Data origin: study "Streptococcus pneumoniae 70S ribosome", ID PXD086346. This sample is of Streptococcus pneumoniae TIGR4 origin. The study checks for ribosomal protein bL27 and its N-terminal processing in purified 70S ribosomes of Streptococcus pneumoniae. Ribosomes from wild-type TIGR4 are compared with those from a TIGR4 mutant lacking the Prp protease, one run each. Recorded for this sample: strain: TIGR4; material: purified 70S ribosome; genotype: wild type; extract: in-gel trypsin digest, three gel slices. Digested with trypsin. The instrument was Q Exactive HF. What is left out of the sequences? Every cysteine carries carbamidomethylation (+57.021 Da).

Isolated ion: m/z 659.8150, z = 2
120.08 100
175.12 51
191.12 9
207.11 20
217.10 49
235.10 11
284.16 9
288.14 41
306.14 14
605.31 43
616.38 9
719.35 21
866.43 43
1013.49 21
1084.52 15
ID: FSAFFNPFADR - very strong
Modifications: none; Calculated mass: 1317.6142 Da; Mass error: +0.9 ppm; Matched intensity: 94%; Bond coverage: 6 of 10; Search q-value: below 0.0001; Protein: Probable peptidoglycan glycosyltransferase FtsW (SP_1067, A0A0H2UPV4); Protein positions: 239-249; Organism: Streptococcus pneumoniae; Residues whose order the peaks leave open: F1-S2, P7-D10
Fragment matches: {"175.12": "y(1) +R", "605.31": "y(5)", "719.35": "y(6) +N", "866.43": "y(7) +F", "1013.49": "y(8) +F", "1084.52": "y(9) +A", "235.10": "b(2) +FS", "306.14": "b(3) +A", "217.10": "b(2)-H2O", "288.14": "b(3)-H2O", "207.11": "a(2)", "120.08": "immonium F"}